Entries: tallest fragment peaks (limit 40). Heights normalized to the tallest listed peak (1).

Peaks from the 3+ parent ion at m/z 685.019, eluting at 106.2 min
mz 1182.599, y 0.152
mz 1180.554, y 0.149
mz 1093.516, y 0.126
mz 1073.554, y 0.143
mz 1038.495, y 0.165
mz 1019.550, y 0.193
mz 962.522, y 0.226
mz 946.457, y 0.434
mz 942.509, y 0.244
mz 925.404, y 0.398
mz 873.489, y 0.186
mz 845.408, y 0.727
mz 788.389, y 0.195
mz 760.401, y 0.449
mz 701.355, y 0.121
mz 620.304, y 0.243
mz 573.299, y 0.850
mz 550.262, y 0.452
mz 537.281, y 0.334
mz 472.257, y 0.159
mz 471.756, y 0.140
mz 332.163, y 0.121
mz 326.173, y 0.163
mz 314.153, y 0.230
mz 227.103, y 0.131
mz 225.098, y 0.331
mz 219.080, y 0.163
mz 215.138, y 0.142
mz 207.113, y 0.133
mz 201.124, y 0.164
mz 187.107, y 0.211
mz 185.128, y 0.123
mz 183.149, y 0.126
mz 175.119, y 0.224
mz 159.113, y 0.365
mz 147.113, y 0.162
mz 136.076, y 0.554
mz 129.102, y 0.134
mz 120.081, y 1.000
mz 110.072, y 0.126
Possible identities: {"SHPEVPLISFTGSQPTAER": "99%"}
Monoisotopic mass: 2052.0276 Da
Source protein: 2-aminomuconic semialdehyde dehydrogenase (ALDH8A1, Q9H2A2)
Position in protein: 220-238
Protein's organism: Homo sapiens
Precursor neutral mass: 2052.035 Da
Order not shown by the fragments: S1-H2, P3-V5, P6-L7, P15-E18
Peak labels:
* 120.081 = Imm-F
* 573.299 = y5
* 845.408 = y8
* 550.262 = b5
* 760.401 = b7
* 946.457 = y9
* 225.098 = b2
* 942.509 = b9-H2O
* 175.119 = y1
* 788.389 = y7
* 873.489 = b8
* 201.124 = IS internal
* 326.173 = PEV internal
* 472.257 = b9-H2O++ M+1
* 1180.554 = y11
* 471.756 = b9-H2O++
* 227.103 = PE internal
* 1093.516 = y10
* 110.072 = Imm-H
* 701.355 = y6
Probable second peptide in the scan: MSILGM[Oxidation]TPGFGDK/2 at m/z 685.33, with y1 147.113, b2 219.080, b3 332.163, y6 620.304, y9 925.404, y10 1038.495

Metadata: Taxon: Homo sapiens. Conditions of this sample: method: Q Exactive, LC-MS/MS. For these spectra the fragmentation method was HCD.